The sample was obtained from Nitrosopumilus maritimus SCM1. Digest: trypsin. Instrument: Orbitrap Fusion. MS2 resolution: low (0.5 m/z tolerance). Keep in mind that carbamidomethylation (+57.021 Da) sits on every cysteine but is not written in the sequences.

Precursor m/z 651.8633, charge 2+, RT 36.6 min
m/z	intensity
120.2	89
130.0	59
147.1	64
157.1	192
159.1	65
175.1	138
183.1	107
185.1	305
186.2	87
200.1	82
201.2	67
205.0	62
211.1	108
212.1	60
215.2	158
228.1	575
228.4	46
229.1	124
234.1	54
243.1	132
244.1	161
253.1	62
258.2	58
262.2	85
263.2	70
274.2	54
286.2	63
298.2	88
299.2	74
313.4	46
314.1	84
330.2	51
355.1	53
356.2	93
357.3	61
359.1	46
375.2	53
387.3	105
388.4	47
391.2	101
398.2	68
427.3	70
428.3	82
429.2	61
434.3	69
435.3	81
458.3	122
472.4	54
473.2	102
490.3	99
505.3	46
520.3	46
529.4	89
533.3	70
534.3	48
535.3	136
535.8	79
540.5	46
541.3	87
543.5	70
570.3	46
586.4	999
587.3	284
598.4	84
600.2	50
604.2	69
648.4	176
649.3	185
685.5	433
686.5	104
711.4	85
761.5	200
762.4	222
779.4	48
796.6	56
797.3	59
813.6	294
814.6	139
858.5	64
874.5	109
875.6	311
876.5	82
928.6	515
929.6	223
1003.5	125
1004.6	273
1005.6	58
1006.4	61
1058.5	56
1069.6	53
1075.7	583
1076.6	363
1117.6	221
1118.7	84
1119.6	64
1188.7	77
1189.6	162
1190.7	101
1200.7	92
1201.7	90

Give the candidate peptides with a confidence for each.
INFDQVGAALVR
ID confidence: 99%
Runners-up: none close

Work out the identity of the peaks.
120.2 = imm(F) | 157.1 = y1-H2O | 175.1 = y1 | 200.1 = a2 | 211.1 = b2-NH3 | 228.1 = b2 | 274.2 = y2 | 375.2 = b3 | 387.3 = y3 | 458.3 = y4 | 472.4 = b4-H2O | 473.2 = b4-NH3 | 490.3 = b4 | 529.4 = y5 | 586.4 = y6 | 587.3 = y6 iso1 | 600.2 = b5-H2O | 685.5 = y7 | 686.5 = y7 iso1 | 796.6 = y8-NH3 | 813.6 = y8 | 814.6 = y8 iso1 | 928.6 = y9 | 929.6 = y9 iso1 | 1058.5 = y10-NH3 | 1075.7 = y10 | 1076.6 = y10 iso1 | 1189.6 = y11 | 1190.7 = y11 iso1

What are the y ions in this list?
y1, y2, y3, y4, y5, y6, y7, y8, y9, y10 and y11.

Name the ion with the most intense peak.
Peak at m/z 586.4, assigned y6: the last 6 residues (GAALVR), charge 1+.

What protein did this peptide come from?
Blue (Type 1) copper domain protein (Nmar_1637, A9A1L8), residues 396 to 407.